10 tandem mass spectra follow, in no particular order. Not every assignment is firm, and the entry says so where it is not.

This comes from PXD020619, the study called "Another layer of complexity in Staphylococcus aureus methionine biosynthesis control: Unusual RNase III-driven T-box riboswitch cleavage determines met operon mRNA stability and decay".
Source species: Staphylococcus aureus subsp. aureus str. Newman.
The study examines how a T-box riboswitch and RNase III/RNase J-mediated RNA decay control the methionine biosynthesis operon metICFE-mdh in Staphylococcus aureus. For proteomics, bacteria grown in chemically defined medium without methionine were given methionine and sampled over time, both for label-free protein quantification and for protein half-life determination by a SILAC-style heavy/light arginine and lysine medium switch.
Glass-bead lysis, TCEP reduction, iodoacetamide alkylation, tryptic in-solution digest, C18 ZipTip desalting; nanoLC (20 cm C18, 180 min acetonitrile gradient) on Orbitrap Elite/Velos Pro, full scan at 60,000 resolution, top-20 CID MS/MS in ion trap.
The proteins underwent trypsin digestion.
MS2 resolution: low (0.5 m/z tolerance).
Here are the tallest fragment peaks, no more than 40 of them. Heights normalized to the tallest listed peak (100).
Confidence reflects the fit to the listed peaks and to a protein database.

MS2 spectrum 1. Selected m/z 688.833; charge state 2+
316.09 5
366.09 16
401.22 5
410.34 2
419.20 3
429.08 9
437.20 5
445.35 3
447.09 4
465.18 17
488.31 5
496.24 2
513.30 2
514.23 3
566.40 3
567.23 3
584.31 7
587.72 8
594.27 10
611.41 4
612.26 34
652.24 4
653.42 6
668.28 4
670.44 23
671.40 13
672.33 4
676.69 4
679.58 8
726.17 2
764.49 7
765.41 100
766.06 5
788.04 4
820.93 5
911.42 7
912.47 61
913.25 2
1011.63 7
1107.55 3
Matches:
1) SDYVFPGNQVDK(+8) - almost certain
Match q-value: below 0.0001 | Organism: Staphylococcus aureus
Assigned peaks: 611.41 -> y5, 668.28 -> y6, 765.41 -> y7, 912.47 -> y8, 1011.63 -> y9, 587.72 -> y10++, 366.09 -> b3, 465.18 -> b4, 612.26 -> b5, 1107.55 -> b10, 447.09 -> b4-H2O, 437.20 -> a4, 584.31 -> a5, 594.27 -> b5-H2O or y5-NH3

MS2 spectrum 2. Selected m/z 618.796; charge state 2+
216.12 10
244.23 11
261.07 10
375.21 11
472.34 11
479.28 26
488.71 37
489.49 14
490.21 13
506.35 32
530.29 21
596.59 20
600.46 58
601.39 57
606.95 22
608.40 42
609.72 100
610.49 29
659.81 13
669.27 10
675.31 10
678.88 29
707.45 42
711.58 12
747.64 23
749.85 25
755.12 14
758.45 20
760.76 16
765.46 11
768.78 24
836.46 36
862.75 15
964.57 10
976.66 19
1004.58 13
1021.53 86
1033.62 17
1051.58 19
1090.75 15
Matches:
1) (cam)-SAGQEVEFQGK - about even
Assigned peaks: 479.28 -> y4, 608.40 -> y5, 707.45 -> y6, 836.46 -> y7, 964.57 -> y8, 1021.53 -> y9, 216.12 -> b2, 530.29 -> b5, 758.45 -> b7, 1033.62 -> b9, 1004.58 -> y9-NH3, 609.72 -> precursor-H2O++

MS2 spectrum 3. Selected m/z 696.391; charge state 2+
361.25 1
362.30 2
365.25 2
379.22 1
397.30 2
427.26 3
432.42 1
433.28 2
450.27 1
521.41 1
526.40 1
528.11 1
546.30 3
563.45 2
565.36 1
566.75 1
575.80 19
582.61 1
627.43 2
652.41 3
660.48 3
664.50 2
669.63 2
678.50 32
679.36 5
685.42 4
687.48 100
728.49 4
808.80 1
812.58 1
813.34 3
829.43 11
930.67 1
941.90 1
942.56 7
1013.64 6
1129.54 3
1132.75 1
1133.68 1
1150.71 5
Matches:
1) QLHALTTTVGQSK(+8) - almost certain
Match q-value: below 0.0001 | Organism: Staphylococcus aureus
Assigned peaks: 427.26 -> y4, 526.40 -> y5, 728.49 -> y7, 829.43 -> y8, 942.56 -> y9, 1013.64 -> y10, 664.50 -> b6, 362.30 -> b3-NH3, 433.28 -> b4-NH3, 546.30 -> b5-NH3, 575.80 -> y11++ or b11++, 687.48 -> precursor-H2O++

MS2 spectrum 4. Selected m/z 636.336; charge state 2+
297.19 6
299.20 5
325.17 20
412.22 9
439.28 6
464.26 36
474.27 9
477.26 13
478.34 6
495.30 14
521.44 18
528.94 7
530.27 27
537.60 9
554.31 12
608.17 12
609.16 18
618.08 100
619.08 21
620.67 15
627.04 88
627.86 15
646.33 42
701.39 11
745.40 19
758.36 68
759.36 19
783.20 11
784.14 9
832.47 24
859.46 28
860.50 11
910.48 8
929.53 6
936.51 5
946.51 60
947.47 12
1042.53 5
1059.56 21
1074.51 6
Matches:
1) LVINSVGDMASR(+10) - almost certain
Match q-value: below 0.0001 | Organism: Staphylococcus aureus
Assigned peaks: 474.27 -> y4, 646.33 -> y6, 745.40 -> y7, 832.47 -> y8, 946.51 -> y9, 1059.56 -> y10, 530.27 -> y10++, 929.53 -> b9, 325.17 -> y3-H2O, 1042.53 -> y10-NH3, 521.44 -> y10-H2O++, 627.04 -> precursor-H2O++, 947.47 -> y9 M+1

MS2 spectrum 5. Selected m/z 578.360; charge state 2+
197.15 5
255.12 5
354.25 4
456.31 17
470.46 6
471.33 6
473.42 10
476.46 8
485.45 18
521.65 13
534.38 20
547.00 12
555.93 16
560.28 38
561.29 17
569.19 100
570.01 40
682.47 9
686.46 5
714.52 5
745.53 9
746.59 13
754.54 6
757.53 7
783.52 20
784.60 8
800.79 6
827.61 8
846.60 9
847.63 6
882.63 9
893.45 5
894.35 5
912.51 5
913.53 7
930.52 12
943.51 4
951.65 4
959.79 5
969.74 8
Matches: none found

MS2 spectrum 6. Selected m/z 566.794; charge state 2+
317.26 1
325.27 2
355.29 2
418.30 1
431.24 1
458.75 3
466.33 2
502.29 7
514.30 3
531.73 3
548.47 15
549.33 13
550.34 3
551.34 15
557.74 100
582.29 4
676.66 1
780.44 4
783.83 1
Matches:
1) ESK(+8)NDPELGK(+8) - almost certain
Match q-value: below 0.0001 | Organism: Staphylococcus aureus
Assigned peaks: 551.34 -> y5, 458.75 -> y8++, 502.29 -> y9++, 582.29 -> b5, 557.74 -> precursor-H2O++

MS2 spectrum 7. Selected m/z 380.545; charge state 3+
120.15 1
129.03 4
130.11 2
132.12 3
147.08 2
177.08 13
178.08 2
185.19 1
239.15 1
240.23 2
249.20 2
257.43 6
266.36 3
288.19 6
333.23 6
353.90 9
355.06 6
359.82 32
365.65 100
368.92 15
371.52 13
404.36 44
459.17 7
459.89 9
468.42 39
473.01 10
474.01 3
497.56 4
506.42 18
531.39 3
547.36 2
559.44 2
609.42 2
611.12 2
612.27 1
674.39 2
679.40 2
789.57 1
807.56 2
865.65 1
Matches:
1) (cam)-FKFEQQKK - highly likely
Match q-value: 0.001 | Organism: Staphylococcus aureus
Assigned peaks: 147.08 -> y1, 531.39 -> y4, 266.36 -> y4++, 404.36 -> y6++, 468.42 -> y7++, 333.23 -> b2, 609.42 -> b4, 368.92 -> b5++, 497.56 -> b7++, 177.08 -> a1

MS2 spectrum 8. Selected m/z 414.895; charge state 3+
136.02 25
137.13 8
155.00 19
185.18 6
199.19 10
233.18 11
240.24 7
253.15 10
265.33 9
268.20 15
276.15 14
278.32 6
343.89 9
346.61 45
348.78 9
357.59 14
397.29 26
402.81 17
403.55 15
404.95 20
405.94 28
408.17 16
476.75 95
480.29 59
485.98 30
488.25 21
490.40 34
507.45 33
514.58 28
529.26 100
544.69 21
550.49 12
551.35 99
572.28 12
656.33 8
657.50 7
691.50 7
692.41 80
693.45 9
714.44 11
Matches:
1) K(+8)VDEAYNFLK(+8) - almost certain
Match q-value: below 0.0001 | Organism: Staphylococcus aureus
Assigned peaks: 155.00 -> y1, 268.20 -> y2, 529.26 -> y4, 265.33 -> y4++, 692.41 -> y5, 346.61 -> y5++, 480.29 -> b4, 551.35 -> b5, 276.15 -> b5++, 714.44 -> b6, 357.59 -> b6++, 488.25 -> b8++, 397.29 -> y3-H2O, 348.78 -> b6-H2O++, 405.94 -> b7-H2O++, 544.69 -> b9++ or y9-H2O++, 136.02 -> imm(Y), 693.45 -> y5 M+1

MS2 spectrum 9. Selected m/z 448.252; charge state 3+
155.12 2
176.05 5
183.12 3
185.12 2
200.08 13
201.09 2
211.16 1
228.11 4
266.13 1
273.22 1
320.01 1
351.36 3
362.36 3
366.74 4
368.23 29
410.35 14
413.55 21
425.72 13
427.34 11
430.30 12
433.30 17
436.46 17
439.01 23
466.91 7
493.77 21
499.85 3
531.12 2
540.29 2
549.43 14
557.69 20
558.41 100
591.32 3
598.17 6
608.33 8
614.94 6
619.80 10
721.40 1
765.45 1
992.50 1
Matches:
1) NIEK(+8)DAALER(+10)R(+10) - almost certain
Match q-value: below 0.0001 | Organism: Staphylococcus aureus
Assigned peaks: 185.12 -> y1, 351.36 -> y2, 176.05 -> y2++, 368.23 -> y6++, 425.72 -> y7++, 493.77 -> y8++, 558.41 -> y9++, 614.94 -> y10++, 410.35 -> y10+++, 228.11 -> b2, 608.33 -> b5, 992.50 -> b9, 549.43 -> y9-H2O++, 591.32 -> b5-NH3, 200.08 -> a2

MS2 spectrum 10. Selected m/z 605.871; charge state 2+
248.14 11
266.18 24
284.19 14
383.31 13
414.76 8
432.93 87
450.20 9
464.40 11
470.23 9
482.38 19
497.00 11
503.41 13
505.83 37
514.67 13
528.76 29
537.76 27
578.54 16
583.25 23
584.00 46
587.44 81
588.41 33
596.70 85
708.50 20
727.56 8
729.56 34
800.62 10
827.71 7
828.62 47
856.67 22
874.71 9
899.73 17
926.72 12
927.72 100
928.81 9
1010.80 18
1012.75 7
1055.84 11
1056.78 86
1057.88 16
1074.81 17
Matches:
1) TVK(+8)R(+10)PEVVEK(+8) - almost certain
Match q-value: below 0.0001 | Organism: Staphylococcus aureus
Assigned peaks: 284.19 -> y2, 383.31 -> y3, 482.38 -> y4, 708.50 -> y6, 874.71 -> y7, 1010.80 -> y8, 505.83 -> y8++, 503.41 -> b4, 729.56 -> b6, 828.62 -> b7, 414.76 -> b7++, 927.72 -> b8, 1056.78 -> b9, 266.18 -> y2-H2O, 856.67 -> y7-H2O, 497.00 -> y8-H2O++, 800.62 -> a7, 464.40 -> y4-H2O or b8++, 596.70 -> precursor-H2O++, 928.81 -> b8 M+1, 1057.88 -> b9 M+1